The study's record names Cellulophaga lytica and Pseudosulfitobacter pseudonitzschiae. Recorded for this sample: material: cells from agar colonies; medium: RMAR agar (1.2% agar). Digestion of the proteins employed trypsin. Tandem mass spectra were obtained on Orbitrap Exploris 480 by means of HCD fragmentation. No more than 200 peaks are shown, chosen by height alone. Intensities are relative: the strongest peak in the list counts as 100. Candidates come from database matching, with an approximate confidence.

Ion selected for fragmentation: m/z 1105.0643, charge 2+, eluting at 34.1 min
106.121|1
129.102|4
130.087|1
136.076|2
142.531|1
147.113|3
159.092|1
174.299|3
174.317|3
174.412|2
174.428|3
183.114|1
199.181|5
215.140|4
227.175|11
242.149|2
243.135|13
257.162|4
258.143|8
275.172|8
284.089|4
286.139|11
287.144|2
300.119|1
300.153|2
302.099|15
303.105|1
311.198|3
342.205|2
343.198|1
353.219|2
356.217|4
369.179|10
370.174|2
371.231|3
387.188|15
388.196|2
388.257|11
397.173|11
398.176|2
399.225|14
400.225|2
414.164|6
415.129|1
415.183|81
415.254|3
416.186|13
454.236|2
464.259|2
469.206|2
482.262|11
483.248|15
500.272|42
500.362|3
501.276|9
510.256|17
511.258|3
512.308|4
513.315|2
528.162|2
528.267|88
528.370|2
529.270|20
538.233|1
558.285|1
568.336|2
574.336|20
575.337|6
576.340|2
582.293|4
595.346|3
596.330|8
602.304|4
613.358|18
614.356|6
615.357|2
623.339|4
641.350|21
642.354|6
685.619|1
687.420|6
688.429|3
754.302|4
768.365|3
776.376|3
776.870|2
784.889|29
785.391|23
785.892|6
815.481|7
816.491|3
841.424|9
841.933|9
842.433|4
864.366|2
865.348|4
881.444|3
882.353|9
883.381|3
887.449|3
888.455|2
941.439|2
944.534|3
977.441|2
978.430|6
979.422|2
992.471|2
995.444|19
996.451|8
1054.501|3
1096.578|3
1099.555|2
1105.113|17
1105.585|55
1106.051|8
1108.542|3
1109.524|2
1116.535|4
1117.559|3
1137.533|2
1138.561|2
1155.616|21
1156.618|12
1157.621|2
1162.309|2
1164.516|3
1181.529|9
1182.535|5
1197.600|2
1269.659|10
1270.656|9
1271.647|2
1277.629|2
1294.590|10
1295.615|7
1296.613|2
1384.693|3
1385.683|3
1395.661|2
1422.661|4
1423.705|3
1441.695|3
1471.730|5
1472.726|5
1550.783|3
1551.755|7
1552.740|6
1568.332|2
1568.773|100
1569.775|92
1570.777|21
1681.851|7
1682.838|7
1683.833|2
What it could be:
* IEGDIIPSDNPNEQIWIQK: 0.99
Chemical formula: C98H153N25O33
Precursor error: +3.5 ppm
Explained intensity: 72%
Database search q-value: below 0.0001
From protein: Lactaldehyde dehydrogenase (Celly_0411, F0RIC0)
Residues: 122-140
Precursor neutral mass: 2208.114 Da
Stretches of unproven order: I1-E2, P11-E13
Annotated peaks:
y1	147.113
y2	275.172
y3	388.257
y4	574.336
y5	687.420
y6	815.481
y9	1155.616
y10	1269.659
y11	1384.693
y12	1471.730
y13	1568.773
y13^2	784.889
y14	1681.851
y14^2	841.424
b2	243.135
b3	300.153
b4	415.183
b5	528.267
b6	641.350
b10	1054.501
y1-H2O	129.102
y1-NH3	130.087
y2-H2O	257.162
y2-NH3	258.143
y3-NH3	371.231
y13-NH3	1551.755
y13-NH3^2	776.376
b4-H2O	397.173
b5-H2O	510.256
b6-H2O	623.339
a2	215.140
a4	387.188
a5	500.272
a6	613.358
internal-II-CO	199.181
internal-II	227.175
internal-QI	242.149
internal-EGD-H2O	284.089
internal-GDI	286.139
internal-PSD	300.119
internal-EGD	302.099
internal-DII	342.205
internal-GDII	399.225
internal-PSDN	414.164
internal-PNEQ	469.206
internal-PNEQI	582.293
internal-PNEQIW	768.365
imm(W)	159.092
internal-GDI 13C	287.144
internal-EGD 13C	303.105
b4-H2O 13C	398.176
internal-GDII 13C	400.225
b4 13C	416.186
a5 13C	501.276
b5-H2O 13C	511.258
b5 13C	529.270
y4 13C	575.337
y4 13C2	576.340
a6 13C	614.356
a6 13C2	615.357
b6 13C	642.354
y5 13C	688.429
y13^2 13C	785.391
y13^2 13C2	785.892
y6 13C	816.491
y14^2 13C	841.933
y14^2 13C2	842.433
y9 13C	1156.618
y9 13C2	1157.621
y10 13C	1270.656
y12 13C	1472.726
y13 13C	1569.775
y13 13C2	1570.777